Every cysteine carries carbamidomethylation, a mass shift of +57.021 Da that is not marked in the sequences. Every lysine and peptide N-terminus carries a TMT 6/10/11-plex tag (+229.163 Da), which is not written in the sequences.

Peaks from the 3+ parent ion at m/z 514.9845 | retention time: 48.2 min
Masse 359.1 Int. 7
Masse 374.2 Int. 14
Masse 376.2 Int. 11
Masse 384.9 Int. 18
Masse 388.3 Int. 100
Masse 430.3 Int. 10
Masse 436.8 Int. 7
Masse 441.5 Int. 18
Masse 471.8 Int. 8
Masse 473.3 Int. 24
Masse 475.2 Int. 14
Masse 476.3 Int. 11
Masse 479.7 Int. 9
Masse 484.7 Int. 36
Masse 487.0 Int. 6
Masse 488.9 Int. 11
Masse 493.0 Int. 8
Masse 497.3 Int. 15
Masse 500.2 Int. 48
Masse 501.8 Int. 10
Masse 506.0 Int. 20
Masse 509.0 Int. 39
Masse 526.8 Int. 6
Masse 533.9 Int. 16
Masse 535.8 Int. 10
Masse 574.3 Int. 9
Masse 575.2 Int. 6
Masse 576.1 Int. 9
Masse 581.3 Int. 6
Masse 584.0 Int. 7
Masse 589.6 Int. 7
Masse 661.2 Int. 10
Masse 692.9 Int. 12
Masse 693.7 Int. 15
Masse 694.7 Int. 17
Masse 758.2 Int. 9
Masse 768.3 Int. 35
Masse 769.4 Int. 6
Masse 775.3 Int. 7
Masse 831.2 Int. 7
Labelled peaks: y1-17 359.1 | y1 376.2 | y5^2 384.9 | b4^2 388.3 | b5^2 436.8 | y2 473.3 | y7^2 506.0 | precursor-18^3 509.0 | b7-18^2 526.8 | b7^2 535.8 | y3 574.3 | y8^2 584.0 | y5 768.3 | y5 isotope 769.4 | b4 775.3
Ranking: {"FRLEPPTPK": 0.98}
PTMs: only the fixed ones | Chemical formula: C67[13C]8H121N15[15N]2O17 | Monoisotopic mass: 1541.9335 Da | Backbone bonds with an ion: 7 of 8 | Protein: PDZ domain-containing protein 8 (Pdzd8, B9EJ80) | Position in protein: 748-756 | Organism: Mus musculus | Residues whose order the peaks leave open: L3-E4

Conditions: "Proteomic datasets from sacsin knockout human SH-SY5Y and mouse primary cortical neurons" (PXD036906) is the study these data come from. The analysed material came from Mus musculus. Peptides were produced with trypsin as the protease. The peptide ions were fragmented by CID. MS2 resolution: low (0.5 m/z tolerance).